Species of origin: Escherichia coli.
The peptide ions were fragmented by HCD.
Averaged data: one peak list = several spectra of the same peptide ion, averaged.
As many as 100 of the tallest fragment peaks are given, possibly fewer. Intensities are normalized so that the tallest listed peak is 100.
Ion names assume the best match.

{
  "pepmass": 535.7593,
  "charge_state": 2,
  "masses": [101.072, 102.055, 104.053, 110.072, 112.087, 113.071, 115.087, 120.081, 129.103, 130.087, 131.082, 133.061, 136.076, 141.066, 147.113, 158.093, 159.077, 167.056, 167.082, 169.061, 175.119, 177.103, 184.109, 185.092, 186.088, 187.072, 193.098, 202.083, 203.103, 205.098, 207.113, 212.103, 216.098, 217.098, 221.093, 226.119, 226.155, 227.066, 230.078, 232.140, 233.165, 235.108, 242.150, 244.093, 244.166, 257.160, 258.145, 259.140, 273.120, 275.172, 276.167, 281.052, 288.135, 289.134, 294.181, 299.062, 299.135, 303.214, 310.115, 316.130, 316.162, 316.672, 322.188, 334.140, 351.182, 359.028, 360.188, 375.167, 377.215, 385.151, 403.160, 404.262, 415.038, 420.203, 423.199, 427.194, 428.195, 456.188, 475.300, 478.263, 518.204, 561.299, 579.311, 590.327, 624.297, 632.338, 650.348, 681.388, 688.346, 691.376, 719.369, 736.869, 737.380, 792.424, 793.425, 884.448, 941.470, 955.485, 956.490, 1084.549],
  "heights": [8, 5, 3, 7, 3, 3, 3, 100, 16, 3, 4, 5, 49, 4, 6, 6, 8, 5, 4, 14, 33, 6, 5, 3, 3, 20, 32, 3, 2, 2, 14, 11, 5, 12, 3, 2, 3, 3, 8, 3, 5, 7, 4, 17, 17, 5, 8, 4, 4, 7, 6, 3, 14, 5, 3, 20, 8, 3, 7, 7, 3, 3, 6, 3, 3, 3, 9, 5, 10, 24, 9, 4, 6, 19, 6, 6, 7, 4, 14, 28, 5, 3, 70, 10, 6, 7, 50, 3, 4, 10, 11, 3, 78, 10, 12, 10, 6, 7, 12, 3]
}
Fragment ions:
mz,ion
175.12,y1 +R
276.17,y2 +T
377.22,y3 +T
478.26,y4 +T
579.31,y5 +T
650.35,y6 +A
737.38,y7 +S
884.45,y8 +F
941.47,y9 +G
187.07,b2 +EG
334.14,b3 +F
158.09,y1-NH3
259.14,y2-NH3
360.19,y3-NH3
561.30,y5-H2O
632.34,y6-H2O
316.67,y6-H2O 2+
719.37,y7-H2O
169.06,b2-H2O
316.13,b3-H2O
403.16,b4-H2O
102.06,a1
159.08,a2
177.10,int GF-CO
185.09,int TT-H2O
203.10,int TT
205.10,int GF
207.11,int FS-CO
217.10,int FS-H2O
235.11,int FS
112.09,imm(R-NH3)
120.08,imm(F)
Candidate: EGFSATTTTR (99%)
Bond coverage: 9 of 9 | Stretches of unproven order: none